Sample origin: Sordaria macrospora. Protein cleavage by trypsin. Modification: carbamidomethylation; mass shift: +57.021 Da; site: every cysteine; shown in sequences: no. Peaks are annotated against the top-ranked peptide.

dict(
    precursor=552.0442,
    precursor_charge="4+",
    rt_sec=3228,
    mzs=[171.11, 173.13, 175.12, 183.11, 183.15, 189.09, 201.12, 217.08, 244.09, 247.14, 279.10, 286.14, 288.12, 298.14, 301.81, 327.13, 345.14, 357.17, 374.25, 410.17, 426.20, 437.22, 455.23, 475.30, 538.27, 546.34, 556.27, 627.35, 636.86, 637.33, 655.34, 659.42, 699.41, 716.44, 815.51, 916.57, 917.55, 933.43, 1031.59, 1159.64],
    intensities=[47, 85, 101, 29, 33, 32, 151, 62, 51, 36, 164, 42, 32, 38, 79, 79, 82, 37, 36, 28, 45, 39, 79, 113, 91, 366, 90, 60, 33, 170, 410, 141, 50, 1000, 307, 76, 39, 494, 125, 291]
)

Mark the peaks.
171.11,internal-LG
173.13,internal-TV-CO
175.12,y1
183.11,internal-TV-H2O
189.09,internal-DT-CO
201.12,internal-TV
217.08,internal-DT
244.09,internal-GAD
279.10,internal-YD
286.14,internal-DLG
288.12,internal-ADT
345.14,internal-GADT
357.17,internal-DLGA
374.25,y3
437.22,b3-H2O
455.23,b3
475.30,y4
538.27,b4-H2O
546.34,y5
556.27,b4
627.35,a5
636.86,y13 2+
637.33,b5-H2O
655.34,b5
659.42,y6
699.41,y7-NH3
716.44,y7
815.51,y8
933.43,b7
1031.59,y10
1159.64,y12

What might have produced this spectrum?
* KYYTVYDLGADTVGIATAKR [near certain]

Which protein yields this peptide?
Peptidase A1 domain-containing protein (SMACR_03712, A0A8S8ZYK3), residues 377 to 396.

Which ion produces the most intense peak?
The annotation at m/z 716.44 is y7, which stands for the last 7 residues (GIATAKR), charge 1+.

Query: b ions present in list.
b3, b4, b5 and b7.